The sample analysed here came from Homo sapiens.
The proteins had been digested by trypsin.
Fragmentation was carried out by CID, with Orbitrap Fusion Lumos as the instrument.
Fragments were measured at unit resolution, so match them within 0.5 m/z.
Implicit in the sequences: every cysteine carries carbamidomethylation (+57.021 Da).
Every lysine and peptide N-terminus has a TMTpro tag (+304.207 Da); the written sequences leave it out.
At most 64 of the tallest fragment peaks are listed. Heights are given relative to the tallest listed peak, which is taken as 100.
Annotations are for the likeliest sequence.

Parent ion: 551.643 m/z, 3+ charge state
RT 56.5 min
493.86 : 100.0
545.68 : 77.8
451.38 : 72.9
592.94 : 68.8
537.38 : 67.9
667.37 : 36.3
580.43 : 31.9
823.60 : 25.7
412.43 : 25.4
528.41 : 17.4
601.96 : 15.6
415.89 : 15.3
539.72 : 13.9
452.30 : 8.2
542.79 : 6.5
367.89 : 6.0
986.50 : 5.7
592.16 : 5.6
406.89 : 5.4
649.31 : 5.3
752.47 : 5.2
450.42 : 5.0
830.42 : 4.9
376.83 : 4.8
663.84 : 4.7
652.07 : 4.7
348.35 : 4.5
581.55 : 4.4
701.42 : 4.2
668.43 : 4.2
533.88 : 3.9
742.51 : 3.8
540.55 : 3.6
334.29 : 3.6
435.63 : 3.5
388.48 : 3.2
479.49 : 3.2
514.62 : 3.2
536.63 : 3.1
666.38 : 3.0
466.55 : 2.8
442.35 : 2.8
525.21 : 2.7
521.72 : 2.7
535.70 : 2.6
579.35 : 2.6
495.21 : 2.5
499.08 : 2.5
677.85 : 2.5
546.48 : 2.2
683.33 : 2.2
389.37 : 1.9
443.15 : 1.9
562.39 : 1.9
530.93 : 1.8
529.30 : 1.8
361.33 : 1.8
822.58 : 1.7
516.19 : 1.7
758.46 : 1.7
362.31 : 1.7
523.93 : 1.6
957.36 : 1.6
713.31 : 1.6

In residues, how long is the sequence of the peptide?
Its length is 10 residues.

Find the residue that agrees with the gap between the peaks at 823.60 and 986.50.
Observed 162.90, residue mass 163.06, matched to tyrosine (Y).

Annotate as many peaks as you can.
| m/z | ion |
|---|---|
| 451.38 | y1 +K |
| 667.37 | y3 +SE |
| 830.42 | y4 +Y |
| 415.89 | y4(2+) |
| 752.47 | b5 |
| 823.60 | b6 +A |
| 412.43 | b6(2+) |
| 986.50 | b7 +Y |
| 493.86 | b7(2+) |
| 592.94 | b9-H2O(2+) |
| 348.35 | a1 |
| 528.41 | b8-H2O(2+) or y7-H2O(2+) |
| 537.38 | y7(2+) or b8(2+) |
| 580.43 | y2 or b3 |
| 601.96 | b9(2+) or y8-H2O(2+) |
| 545.68 | prec-H2O(3+) |
| 452.30 | y1 isotope |
| 668.43 | y3 isotope |

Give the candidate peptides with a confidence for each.
AGFTAAYSEK
Estimated probability: 0.99
Next best: none in contention

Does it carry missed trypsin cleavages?
Missed cleavages: none.

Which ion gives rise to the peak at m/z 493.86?
The peak at m/z 493.86 is the ion b7(2+), which here means the first 7 residues (AGFTAAY), charge 2+.

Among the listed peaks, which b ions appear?
b5, b6 and b7.

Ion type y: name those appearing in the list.
y1, y3 and y4.